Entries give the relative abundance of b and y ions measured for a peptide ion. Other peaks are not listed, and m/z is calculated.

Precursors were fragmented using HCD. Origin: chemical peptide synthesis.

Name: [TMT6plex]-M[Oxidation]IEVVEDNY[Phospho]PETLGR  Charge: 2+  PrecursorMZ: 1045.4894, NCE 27
1713.773 -> 6 y14
1600.689 -> 9 y13
1471.646 -> 11 y12
1418.611 -> 15 b9
1372.578 -> 23 y11
1273.510 -> 18 y10
1175.582 -> 7 b8
1144.467 -> 23 y9
1061.539 -> 50 b7
1029.440 -> 100 y8
946.512 -> 19 b6
915.397 -> 11 y7
817.469 -> 25 b5
718.401 -> 31 b4
672.367 -> 44 y6
619.332 -> 31 b3
490.290 -> 19 b2
446.272 -> 28 y4
377.206 -> 34 b1
345.224 -> 12 y3
232.140 -> 28 y2
175.119 -> 20 y1

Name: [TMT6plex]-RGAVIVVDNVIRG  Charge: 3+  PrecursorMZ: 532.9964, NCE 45
871.500 -> 35 y8
825.551 -> 22 b6
772.431 -> 55 y7
726.482 -> 37 b5
673.363 -> 58 y6
613.398 -> 69 b4
577.348 -> 20 b9^2+
558.336 -> 100 y5
520.327 -> 79 b8^2+
514.330 -> 22 b3
462.813 -> 23 b7^2+
444.293 -> 12 y4
443.293 -> 11 b2
413.279 -> 37 b6^2+
386.271 -> 20 b1
363.745 -> 51 b5^2+
345.224 -> 13 y3
307.203 -> 63 b4^2+
257.669 -> 38 b3^2+
232.140 -> 13 y2
222.150 -> 9 b2^2+

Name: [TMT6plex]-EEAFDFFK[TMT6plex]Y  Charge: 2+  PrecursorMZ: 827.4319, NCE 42
1295.651 -> 2 y8
1166.608 -> 4 y7
1115.525 -> 9 b7
1095.571 -> 4 y6
968.456 -> 21 b6
948.503 -> 7 y5
833.476 -> 21 y4
821.388 -> 100 b5
706.361 -> 16 b4
686.407 -> 14 y3
559.292 -> 31 b3
539.339 -> 20 y2
488.255 -> 51 b2
359.213 -> 34 b1
182.081 -> 2 y1

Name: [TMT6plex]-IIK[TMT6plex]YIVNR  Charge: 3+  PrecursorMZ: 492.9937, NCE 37
664.378 -> 21 y5
651.931 -> 70 b7^2+
594.910 -> 34 b6^2+
567.863 -> 56 y7^2+
545.375 -> 94 b5^2+
511.321 -> 12 y6^2+
501.314 -> 12 y4
488.833 -> 100 b4^2+
456.338 -> 13 b2
407.302 -> 45 b3^2+
388.230 -> 12 y3
343.254 -> 29 b1
289.162 -> 7 y2
175.119 -> 91 y1

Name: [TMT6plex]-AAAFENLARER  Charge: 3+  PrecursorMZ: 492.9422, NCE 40
1105.575 -> 3 y9
1034.538 -> 5 y8
946.520 -> 2 b7
887.469 -> 3 y7
833.435 -> 19 b6
758.427 -> 6 y6
719.393 -> 32 b5
651.854 -> 7 b10^2+
644.384 -> 3 y5
590.350 -> 48 b4
588.810 -> 14 y10^2+
587.333 -> 7 b9^2+
553.291 -> 8 y9^2+
531.300 -> 7 y4
517.773 -> 6 y8^2+
460.263 -> 2 y3
444.238 -> 3 y7^2+
443.282 -> 100 b3
379.717 -> 21 y6^2+
372.244 -> 45 b2
322.696 -> 5 y5^2+
304.162 -> 11 y2
301.207 -> 17 b1
266.154 -> 4 y4^2+
230.635 -> 1 y3^2+
175.119 -> 48 y1

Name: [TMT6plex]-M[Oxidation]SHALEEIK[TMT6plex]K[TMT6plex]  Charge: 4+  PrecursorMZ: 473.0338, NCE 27
672.334 -> 6 b4
644.916 -> 43 y7^2+
609.397 -> 90 y6^2+
601.297 -> 11 b3
552.855 -> 100 y5^2+
522.255 -> 11 b7^2+
505.286 -> 1 b9^3+
488.334 -> 38 y4^2+
423.812 -> 12 y3^2+
393.212 -> 14 b5^2+
376.276 -> 6 y1
367.270 -> 11 y2^2+
336.670 -> 57 b4^2+
301.152 -> 56 b3^2+

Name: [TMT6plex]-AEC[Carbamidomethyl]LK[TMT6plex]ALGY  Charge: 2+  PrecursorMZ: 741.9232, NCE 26
1182.639 -> 9 y8
1060.623 -> 1 b5
1053.596 -> 9 y7
893.566 -> 5 y6
780.482 -> 8 y5
703.365 -> 6 b4
651.386 -> 43 b8^2+
622.875 -> 100 b7^2+
590.281 -> 4 b3
566.333 -> 39 b6^2+
530.815 -> 22 b5^2+
430.250 -> 11 b2
301.207 -> 7 b1

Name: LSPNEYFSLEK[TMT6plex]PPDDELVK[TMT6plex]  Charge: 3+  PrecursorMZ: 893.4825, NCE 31
1239.662 -> 9 y17^2+
1191.136 -> 9 y16^2+
1141.630 -> 100 y8
1134.114 -> 18 y15^2+
1069.593 -> 45 y14^2+
1044.578 -> 18 y7
988.061 -> 73 y13^2+
914.527 -> 91 y12^2+
871.011 -> 36 y11^2+
832.498 -> 18 y5
814.469 -> 55 y10^2+
749.948 -> 55 y9^2+
717.471 -> 9 y4
571.319 -> 55 y8^2+
475.344 -> 9 y2
376.276 -> 36 y1

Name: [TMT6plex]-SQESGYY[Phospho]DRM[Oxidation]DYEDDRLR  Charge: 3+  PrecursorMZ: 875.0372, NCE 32
1239.477 -> 35 b8
1090.404 -> 29 b15^2+
1032.890 -> 66 b14^2+
975.377 -> 16 b13^2+
966.464 -> 53 y7
881.420 -> 16 b6
829.324 -> 88 b11^2+
718.357 -> 7 b5
698.293 -> 27 b9^2+
692.817 -> 43 y10^2+
674.358 -> 13 y5
661.335 -> 27 b4
574.303 -> 40 b3
559.331 -> 90 y4
483.736 -> 17 y7^2+
445.261 -> 9 b2
444.304 -> 100 y3
402.204 -> 6 y6^2+
317.202 -> 20 b1
288.203 -> 29 y2
222.656 -> 6 y3^2+
175.119 -> 53 y1

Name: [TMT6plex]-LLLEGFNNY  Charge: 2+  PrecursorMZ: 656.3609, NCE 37
1130.641 -> 2 b8
1016.598 -> 15 b7
902.555 -> 24 b6
755.486 -> 100 b5
698.465 -> 66 b4
569.422 -> 70 b3
456.338 -> 74 b2
343.254 -> 34 b1
296.124 -> 5 y2
182.081 -> 8 y1

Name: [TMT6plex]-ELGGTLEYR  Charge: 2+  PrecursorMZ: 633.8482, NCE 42
929.514 -> 9 b7
908.484 -> 11 y8
800.472 -> 10 b6
795.400 -> 8 y7
738.378 -> 2 y6
687.387 -> 34 b5
681.357 -> 1 y5
586.340 -> 15 b4
580.309 -> 3 y4
529.318 -> 9 b3
472.297 -> 12 b2
467.225 -> 4 y3
359.213 -> 54 b1
338.182 -> 100 y2
175.119 -> 69 y1

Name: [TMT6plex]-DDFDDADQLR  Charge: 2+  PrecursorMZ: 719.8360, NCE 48
1023.410 -> 8 b7
908.383 -> 6 b6
837.346 -> 50 b5
722.319 -> 35 b4
717.353 -> 13 y6
607.292 -> 14 b3
602.326 -> 25 y5
531.289 -> 4 y4
460.224 -> 68 b2
416.262 -> 59 y3
345.197 -> 31 b1
288.203 -> 15 y2
175.119 -> 100 y1

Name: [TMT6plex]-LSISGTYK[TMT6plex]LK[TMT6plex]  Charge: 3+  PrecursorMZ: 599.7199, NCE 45
1254.782 -> 15 y7
1167.750 -> 6 y6
1009.681 -> 8 y4
951.535 -> 17 b7
846.618 -> 7 y3
788.472 -> 29 b6
727.953 -> 8 y9^2+
687.424 -> 31 b5
684.437 -> 7 y8^2+
654.900 -> 12 b8^2+
630.402 -> 24 b4
627.895 -> 6 y7^2+
584.379 -> 8 y6^2+
543.370 -> 35 b3
505.344 -> 8 y4^2+
489.360 -> 59 y2
430.286 -> 100 b2
423.812 -> 8 y3^2+
376.276 -> 95 y1
343.254 -> 84 b1

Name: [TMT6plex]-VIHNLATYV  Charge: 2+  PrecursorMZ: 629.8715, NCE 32
978.593 -> 3 b7
877.546 -> 9 b6
806.509 -> 8 b5
693.424 -> 10 b4
579.382 -> 13 b3
571.332 -> 5 b8^2+
489.800 -> 22 b7^2+
442.323 -> 11 b2
439.276 -> 53 b6^2+
403.758 -> 75 b5^2+
382.197 -> 3 y3
347.216 -> 100 b4^2+
329.239 -> 3 b1
281.150 -> 12 y2